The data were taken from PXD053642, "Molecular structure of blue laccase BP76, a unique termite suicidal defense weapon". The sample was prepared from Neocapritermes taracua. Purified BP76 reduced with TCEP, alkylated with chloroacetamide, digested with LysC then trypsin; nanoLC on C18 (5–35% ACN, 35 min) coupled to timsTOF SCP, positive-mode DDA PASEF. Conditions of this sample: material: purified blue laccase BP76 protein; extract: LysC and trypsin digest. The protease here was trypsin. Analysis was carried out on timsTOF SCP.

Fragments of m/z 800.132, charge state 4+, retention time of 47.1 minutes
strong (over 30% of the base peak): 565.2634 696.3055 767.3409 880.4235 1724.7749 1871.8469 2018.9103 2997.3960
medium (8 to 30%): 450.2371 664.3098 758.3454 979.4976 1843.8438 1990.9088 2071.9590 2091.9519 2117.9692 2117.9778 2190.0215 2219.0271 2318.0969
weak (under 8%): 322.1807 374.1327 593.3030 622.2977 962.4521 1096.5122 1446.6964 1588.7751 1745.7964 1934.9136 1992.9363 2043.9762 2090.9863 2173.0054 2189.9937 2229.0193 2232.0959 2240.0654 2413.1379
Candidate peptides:
1) VTPASDLHHPFHLHGYDFFVIAMDQFR: 0.90
Mods: none
Molecular formula: C150H209N39O38S
Explained intensity: 58%
Bonds covered: 11 of 26
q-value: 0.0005
Source protein: Laccase BP76 (A0A0S3AND7)
Annotated peaks: y2 322.1807 | y3 450.2371 | y4 565.2634 | y5 696.3055 | y6 767.3409 | y7 880.4235 | y8-NH3 962.4521 | y8 979.4976 | y14 1745.7964 | a18 2043.9762 | b18 2071.9590 | b19 2219.0271 | y18 2240.0654 | b20 2318.0969 | b21-H2O 2413.1379 | y25 2997.3960